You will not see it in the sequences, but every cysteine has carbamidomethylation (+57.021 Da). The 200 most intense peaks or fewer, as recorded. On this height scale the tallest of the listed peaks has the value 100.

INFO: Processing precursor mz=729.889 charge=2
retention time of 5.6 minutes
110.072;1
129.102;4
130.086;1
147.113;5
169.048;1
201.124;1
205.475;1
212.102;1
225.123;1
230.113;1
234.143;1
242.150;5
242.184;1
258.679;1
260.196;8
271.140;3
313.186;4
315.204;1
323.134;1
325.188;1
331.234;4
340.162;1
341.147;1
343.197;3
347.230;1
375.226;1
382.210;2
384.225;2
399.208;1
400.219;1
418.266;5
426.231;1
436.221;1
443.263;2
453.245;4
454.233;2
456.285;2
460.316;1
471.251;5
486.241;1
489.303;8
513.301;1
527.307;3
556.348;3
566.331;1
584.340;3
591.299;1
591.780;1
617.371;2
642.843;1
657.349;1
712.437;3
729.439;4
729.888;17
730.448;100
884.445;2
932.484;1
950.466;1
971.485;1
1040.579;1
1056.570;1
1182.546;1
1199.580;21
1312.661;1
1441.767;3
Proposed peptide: RQNKPMESLDLK, probability 99%
Elemental formula: C61H107N19O20S | Theoretical neutral mass: 1457.7660 Da | Explained intensity: 27% | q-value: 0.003 | Order not shown by the fragments: R1-N3, P5-E7
Ions assigned: y1 (147.11), y2 (260.20), y3 (375.23), y8 (932.48), b3 (399.21), b4 (527.31), b7 (884.45), b8 (971.49), b8(2+) (486.24), b10 (1199.58), b11 (1312.66), y1-18 (129.10), y1-17 (130.09), y2-18 (242.18), y11-18(2+) (642.84), b10-17 (1182.55), b10-18(2+) (591.30), b10-17(2+) (591.78), precursor(2+) (729.89)

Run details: The enzyme used for digestion was trypsin. Data were collected on Orbitrap Fusion Lumos.